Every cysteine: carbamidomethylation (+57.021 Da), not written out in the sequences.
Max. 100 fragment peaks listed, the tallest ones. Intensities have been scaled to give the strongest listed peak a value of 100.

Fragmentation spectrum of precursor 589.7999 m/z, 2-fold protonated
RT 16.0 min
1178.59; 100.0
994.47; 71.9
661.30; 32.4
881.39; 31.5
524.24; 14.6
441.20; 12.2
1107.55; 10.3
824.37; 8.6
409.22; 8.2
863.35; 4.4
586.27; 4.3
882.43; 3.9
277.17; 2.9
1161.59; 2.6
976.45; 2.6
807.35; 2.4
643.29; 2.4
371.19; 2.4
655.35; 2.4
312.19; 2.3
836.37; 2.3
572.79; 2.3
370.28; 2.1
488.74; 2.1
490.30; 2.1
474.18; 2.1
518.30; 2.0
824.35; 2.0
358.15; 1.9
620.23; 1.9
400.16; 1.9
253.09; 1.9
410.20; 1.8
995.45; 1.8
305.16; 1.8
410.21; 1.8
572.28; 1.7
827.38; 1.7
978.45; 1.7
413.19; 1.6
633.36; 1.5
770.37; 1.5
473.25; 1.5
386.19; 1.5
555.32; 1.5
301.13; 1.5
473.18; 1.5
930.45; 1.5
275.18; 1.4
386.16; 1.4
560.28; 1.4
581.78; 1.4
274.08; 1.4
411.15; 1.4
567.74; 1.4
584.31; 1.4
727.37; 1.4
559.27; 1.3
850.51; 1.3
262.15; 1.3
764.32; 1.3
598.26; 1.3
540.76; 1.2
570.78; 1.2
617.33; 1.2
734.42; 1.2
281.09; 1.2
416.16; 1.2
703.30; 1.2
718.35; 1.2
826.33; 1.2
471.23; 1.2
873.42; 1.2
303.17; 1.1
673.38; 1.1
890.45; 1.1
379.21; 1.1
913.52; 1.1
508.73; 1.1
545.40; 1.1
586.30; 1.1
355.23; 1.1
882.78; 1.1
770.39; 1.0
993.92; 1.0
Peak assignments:
262.15	y2
409.22	y3
524.24	y4
661.30	y5
824.37	y6
881.39	y7
441.20	y7^2+
994.47	y8
1107.55	y9
355.23	b4
518.30	b5
655.35	b6
770.37	b7
643.29	y5-H2O
807.35	y6-NH3
976.45	y8-H2O
488.74	y8-H2O^2+
490.30	a5
1178.59	precursor
253.09	int. HD
301.13	int. YH
358.15	int. GYH
400.16	int. HDF
416.16	int. YHD
471.23	int. LGYH
473.18	int. GYHD
Peptide: AILGYHDFSR (99%)
Modifications: none
Elemental formula: C54H79N15O15
Error: -2.3 ppm
Intensity explained: 77%
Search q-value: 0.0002
From protein: Polysaccharide deacetylase (Amuc_1616, B2ULZ2)
Residues: 131-140
Taxon: Akkermansia muciniphila
Peptide ends: one end was not made by the enzyme
Order taken from the database: S9-R10

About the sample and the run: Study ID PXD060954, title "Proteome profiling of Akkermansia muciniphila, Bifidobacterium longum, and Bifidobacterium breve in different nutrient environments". The sample was sourced from Akkermansia muciniphila ATCC BAA-835. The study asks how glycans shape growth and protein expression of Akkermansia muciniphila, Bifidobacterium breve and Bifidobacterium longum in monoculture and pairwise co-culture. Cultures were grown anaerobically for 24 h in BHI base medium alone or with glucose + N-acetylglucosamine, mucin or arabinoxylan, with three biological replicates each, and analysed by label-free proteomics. Cleaved with trypsin. Recorded on timsTOF Pro.